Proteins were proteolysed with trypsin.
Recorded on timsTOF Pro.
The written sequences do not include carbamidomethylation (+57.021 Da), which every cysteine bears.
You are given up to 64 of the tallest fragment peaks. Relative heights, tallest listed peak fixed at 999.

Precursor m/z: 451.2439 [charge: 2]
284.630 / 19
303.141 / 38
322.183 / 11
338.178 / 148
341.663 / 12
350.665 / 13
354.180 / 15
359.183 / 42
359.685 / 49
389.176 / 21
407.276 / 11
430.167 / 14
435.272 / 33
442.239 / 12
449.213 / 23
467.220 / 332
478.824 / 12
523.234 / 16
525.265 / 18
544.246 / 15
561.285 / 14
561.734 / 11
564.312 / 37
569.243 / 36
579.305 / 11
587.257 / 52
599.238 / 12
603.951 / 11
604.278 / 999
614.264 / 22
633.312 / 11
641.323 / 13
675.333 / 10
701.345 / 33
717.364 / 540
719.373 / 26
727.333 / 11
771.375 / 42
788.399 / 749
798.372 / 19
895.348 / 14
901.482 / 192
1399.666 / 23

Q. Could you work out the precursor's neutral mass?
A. The expression (m/z − 1.00728) × 2 evaluates to 900.473 Da.

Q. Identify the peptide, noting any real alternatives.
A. LAIHEYR (99%)

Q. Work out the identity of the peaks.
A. 322.183 int. AIH | 338.178 y2 | 350.665 y5-NH3++ | 359.183 y5++ | 407.276 a4 | 430.167 int. HEY | 435.272 b4 | 442.239 precursor-H2O++ | 449.213 y3-H2O | 467.220 y3 | 564.312 b5 | 587.257 y4-NH3 | 604.278 y4 | 717.364 y5 | 771.375 y6-NH3 | 788.399 y6 | 901.482 precursor

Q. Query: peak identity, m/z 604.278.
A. mz=604.278; ion=y4; description=the last 4 residues (HEYR), charge 1+